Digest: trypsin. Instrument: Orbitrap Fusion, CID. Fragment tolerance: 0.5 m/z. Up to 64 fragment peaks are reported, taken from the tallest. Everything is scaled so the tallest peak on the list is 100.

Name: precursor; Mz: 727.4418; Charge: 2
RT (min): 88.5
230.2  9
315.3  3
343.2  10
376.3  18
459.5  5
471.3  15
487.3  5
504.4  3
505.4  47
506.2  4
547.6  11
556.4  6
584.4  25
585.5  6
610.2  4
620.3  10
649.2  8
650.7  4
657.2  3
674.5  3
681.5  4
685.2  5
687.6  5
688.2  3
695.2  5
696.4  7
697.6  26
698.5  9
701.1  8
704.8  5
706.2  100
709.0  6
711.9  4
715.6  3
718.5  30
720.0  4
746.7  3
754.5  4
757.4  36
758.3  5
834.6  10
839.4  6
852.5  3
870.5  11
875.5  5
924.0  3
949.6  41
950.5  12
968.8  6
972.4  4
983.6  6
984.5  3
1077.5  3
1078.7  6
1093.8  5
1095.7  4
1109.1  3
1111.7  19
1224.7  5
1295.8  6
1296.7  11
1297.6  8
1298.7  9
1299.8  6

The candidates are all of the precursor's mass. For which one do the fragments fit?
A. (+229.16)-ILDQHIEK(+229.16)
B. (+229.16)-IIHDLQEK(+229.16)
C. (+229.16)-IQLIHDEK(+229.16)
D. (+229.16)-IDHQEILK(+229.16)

C.

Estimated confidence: 0.99
Ions assigned: 315.3 -> a1 | 343.2 -> b1 | 376.3 -> y1 | 471.3 -> b2 | 487.3 -> y2-H2O | 505.4 -> y2 | 506.2 -> y2 13C | 547.6 -> y7-H2O²⁺ | 584.4 -> b3 | 585.5 -> b3 13C | 620.3 -> y3 | 697.6 -> b4 | 698.5 -> b4 13C | 718.5 -> precursor-H2O²⁺ | 757.4 -> y4 | 758.3 -> y4 13C | 834.6 -> b5 | 852.5 -> y5-H2O | 870.5 -> y5 | 949.6 -> b6 | 950.5 -> b6 13C | 983.6 -> y6 | 984.5 -> y6 13C | 1078.7 -> b7 | 1111.7 -> y7